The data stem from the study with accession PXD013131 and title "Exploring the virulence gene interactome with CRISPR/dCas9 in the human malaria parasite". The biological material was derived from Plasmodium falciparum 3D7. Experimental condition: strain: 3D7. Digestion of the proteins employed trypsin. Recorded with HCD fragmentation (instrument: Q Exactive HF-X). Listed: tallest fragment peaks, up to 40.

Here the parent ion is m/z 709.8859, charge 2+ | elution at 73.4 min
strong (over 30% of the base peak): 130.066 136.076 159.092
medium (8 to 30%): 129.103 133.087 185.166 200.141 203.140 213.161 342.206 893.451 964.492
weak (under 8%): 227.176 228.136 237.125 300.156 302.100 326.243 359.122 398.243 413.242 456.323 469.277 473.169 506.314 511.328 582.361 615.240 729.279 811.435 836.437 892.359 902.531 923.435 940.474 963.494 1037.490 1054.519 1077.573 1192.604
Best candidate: ILDLAGGTGDIAFR
Conf.: highly likely
Other contenders: nothing close
Theoretical neutral mass: 1417.7565 Da; Neutral mass: 1417.757 Da; Residues whose order the peaks leave open: G7-D10, I11-R14
Matched peaks: 227.176 is b2, 342.206 is b3, 506.314 is y4, 836.437 is y8, 893.451 is y9, 964.492 is y10, 1077.573 is y11, 1192.604 is y12